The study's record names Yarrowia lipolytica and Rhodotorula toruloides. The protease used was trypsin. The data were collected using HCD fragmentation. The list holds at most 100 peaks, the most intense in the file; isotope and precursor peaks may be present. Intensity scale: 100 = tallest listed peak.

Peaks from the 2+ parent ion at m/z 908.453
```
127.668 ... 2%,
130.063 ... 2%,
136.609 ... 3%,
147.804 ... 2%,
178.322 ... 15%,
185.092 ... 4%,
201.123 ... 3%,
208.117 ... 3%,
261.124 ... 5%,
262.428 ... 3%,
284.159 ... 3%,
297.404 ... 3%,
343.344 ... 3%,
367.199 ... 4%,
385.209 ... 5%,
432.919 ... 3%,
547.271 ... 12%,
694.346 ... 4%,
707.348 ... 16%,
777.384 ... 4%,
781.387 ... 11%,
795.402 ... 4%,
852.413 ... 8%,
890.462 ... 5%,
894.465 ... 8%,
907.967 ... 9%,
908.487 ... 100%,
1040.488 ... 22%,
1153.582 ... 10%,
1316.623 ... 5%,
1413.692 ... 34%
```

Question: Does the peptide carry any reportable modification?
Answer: Modifications to report: none.

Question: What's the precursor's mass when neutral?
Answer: 1814.891 Da, found by subtracting 1.00728 from the m/z and multiplying the difference by 2.

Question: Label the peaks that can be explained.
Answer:
547.271: y5
694.346: y6 +F
795.402: y7 +T
852.413: y8 +G
1040.488: y10 +ST
1153.582: y11 +L
1316.623: y12 +Y
1413.692: y13 +P
707.348: y13 2+
201.123: b2 +LS
777.384: y7-H2O
284.159: b3-H2O
385.209: b4-H2O
261.124: PY internal

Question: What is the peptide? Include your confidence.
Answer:
1) LSTTPYLSTGTFPTSDK: 99%